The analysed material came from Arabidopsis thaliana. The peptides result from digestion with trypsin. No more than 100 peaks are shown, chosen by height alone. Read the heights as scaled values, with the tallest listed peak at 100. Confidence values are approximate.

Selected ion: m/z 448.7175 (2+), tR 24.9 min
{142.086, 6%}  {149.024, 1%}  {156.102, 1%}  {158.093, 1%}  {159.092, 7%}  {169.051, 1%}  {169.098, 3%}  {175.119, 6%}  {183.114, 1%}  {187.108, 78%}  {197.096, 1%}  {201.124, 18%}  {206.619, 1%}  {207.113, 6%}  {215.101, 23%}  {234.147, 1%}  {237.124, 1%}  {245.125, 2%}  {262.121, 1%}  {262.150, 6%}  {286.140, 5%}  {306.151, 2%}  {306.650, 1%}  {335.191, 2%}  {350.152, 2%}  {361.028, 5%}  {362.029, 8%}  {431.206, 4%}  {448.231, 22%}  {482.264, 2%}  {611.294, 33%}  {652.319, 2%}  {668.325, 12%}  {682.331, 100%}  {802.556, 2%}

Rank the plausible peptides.
DVAYWSR (prob. 90%)

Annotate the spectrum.
mz,ion
175.119,y1
262.150,y2
611.294,y4
306.151,y4²⁺
682.331,y5
215.101,b2
286.140,b3
158.093,y1-NH3
245.125,y2-NH3
431.206,y3-NH3
187.108,a2
350.152,internal YW
159.092,Imm-W
306.650,y4²⁺ M+1